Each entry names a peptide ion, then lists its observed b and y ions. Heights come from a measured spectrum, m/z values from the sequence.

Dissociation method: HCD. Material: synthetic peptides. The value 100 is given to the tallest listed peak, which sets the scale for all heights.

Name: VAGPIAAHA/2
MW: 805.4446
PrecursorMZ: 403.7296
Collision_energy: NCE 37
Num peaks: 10
171.113 42 b_2
227.114 100 y_2
228.134 9 b_3
290.166 19 y_6^2
298.151 31 y_3
369.188 50 y_4
482.272 23 y_5
579.325 8 y_6
636.346 15 y_7
707.383 10 y_8

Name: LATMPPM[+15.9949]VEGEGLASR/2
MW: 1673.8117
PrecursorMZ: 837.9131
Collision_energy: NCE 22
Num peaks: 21
175.119 1 y_1
185.128 2 b_2
262.151 1 y_2
286.176 13 b_3
333.188 2 y_3
417.217 8 b_4
503.294 1 y_5
514.269 2 b_5
581.282 1 y_11^2
629.808 100 y_12^2
689.358 1 y_7
695.329 11 y_13^2
745.853 7 y_14^2
781.371 1 y_15^2
818.400 2 y_8
986.469 1 b_9
1161.557 6 y_11
1172.533 4 b_11
1258.610 39 y_12
1342.638 1 b_13
1389.650 1 y_13

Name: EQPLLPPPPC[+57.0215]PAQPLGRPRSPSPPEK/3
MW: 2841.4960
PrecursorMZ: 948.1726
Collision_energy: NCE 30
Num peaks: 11
258.108 8 b_2
355.161 3 b_3
371.193 1 y_7^2
468.245 7 b_4
581.329 9 b_5
857.473 1 y_16^2
1034.542 8 y_19^2
1083.068 12 y_20^2
1131.594 100 y_21^2
1188.136 6 y_22^2
1293.205 4 y_24^2

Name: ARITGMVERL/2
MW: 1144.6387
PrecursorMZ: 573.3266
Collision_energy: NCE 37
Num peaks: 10
132.102 55 y_1
228.146 21 b_2
288.203 25 y_2
507.779 23 b_9^2
630.339 47 b_6
704.376 35 y_6
729.408 36 b_7
805.424 100 y_7
858.450 34 b_8
918.508 53 y_8

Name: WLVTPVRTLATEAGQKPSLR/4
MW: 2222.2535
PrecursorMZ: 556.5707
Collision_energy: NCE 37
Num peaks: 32
175.119 14 y_1
236.648 3 y_4^2
288.203 2 y_2
300.171 16 b_2
300.695 4 y_5^2
329.186 1 y_9^3
364.724 1 y_6^2
375.235 5 y_3
393.235 7 y_7^2
399.239 1 b_3
428.754 20 y_8^2
472.288 100 y_4
493.275 3 y_9^2
543.799 5 y_10^2
575.332 21 y_16^3
579.317 4 y_11^2
600.383 25 y_5
609.015 17 y_17^3
642.037 17 y_18^3
646.027 2 b_18^3
679.732 8 y_19^3
686.383 2 y_13^2
728.441 10 y_6
785.463 26 y_7
813.968 3 y_15^2
856.500 16 y_8
862.494 48 y_16^2
913.018 25 y_17^2
962.552 4 y_18^2
985.543 5 y_9
1086.590 4 y_10
1157.627 2 y_11

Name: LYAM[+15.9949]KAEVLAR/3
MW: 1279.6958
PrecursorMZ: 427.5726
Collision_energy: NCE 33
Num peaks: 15
175.119 16 y_1
246.156 11 y_2
277.155 7 b_2
348.192 1 b_3
359.240 21 y_3
393.745 29 y_7^2
458.309 26 y_4
467.263 21 y_8^2
502.781 28 y_9^2
584.313 14 y_10^2
587.351 50 y_5
658.388 100 y_6
786.483 66 y_7
823.402 1 b_7
933.519 3 y_8

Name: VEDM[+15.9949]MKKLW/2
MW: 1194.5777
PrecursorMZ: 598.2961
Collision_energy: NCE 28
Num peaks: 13
205.097 100 y_1
229.118 55 b_2
318.181 27 y_2
344.145 24 b_3
484.241 68 y_7^2
496.251 67 b_8^2
548.762 58 y_8^2
574.371 13 y_4
852.447 20 y_6
878.411 24 b_7
967.474 57 y_7
991.495 43 b_8
1096.517 18 y_8

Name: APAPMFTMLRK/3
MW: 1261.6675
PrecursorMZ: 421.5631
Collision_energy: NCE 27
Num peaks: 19
147.113 7 y_1
169.097 33 b_2
240.134 4 b_3
274.173 2 y_4^2
303.214 2 y_2
324.697 4 y_5^2
337.187 2 b_4
416.298 12 y_3
463.751 6 y_7^2
468.228 4 b_5
512.278 100 y_8^2
547.338 19 y_4
547.796 39 y_9^2
596.323 11 y_10^2
615.296 3 b_6
648.386 23 y_5
795.455 23 y_6
926.495 12 y_7
1023.548 8 y_8

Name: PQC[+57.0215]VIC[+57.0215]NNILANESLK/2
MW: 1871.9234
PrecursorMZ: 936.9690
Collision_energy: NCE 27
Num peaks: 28
147.113 11 y_1
226.119 65 b_2
260.197 8 y_2
347.229 19 y_3
386.149 61 b_3
476.271 12 y_4
485.218 69 b_4
590.314 30 y_5
598.302 39 b_5
661.352 48 y_6
758.332 11 b_6
774.436 45 y_7
824.413 5 y_14^2
872.375 8 b_7
887.520 14 y_8
888.443 7 y_15^2
986.418 10 b_8
1001.563 16 y_9
1099.502 21 b_9
1115.605 34 y_10
1212.586 11 b_10
1275.636 100 y_11
1283.624 6 b_11
1388.720 86 y_12
1397.666 2 b_12
1487.789 31 y_13
1526.709 5 b_13
1647.819 55 y_14

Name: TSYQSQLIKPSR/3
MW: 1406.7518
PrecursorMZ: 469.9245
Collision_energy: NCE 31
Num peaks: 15
175.119 19 y_1
180.106 2 y_3^2
189.087 38 b_2
262.151 4 y_2
357.237 5 y_6^2
359.204 62 y_3
421.266 6 y_7^2
464.782 70 y_8^2
487.299 46 y_4
528.812 67 y_9^2
600.383 37 y_5
610.343 100 y_10^2
653.859 48 y_11^2
841.525 9 y_7
928.557 37 y_8

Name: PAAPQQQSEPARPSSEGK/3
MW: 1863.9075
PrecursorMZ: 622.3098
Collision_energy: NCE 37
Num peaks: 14
147.113 15 y_1
169.097 100 b_2
204.134 23 y_2
240.134 56 b_3
464.746 11 y_9^2
465.246 10 b_5
572.783 11 y_11^2
604.294 23 y_6
636.813 17 y_12^2
700.842 15 y_13^2
928.485 66 y_9
1057.527 8 y_10
1144.559 35 y_11
1272.618 33 y_12

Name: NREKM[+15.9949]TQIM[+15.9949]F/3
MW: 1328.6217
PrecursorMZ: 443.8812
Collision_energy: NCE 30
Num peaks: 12
166.086 100 y_1
271.151 15 b_2
313.122 19 y_2
388.690 9 b_6^2
400.194 19 b_3
426.206 10 y_3
452.719 88 b_7^2
509.261 78 b_8^2
528.289 41 b_4
582.779 9 b_9^2
675.324 7 b_5
904.431 4 b_7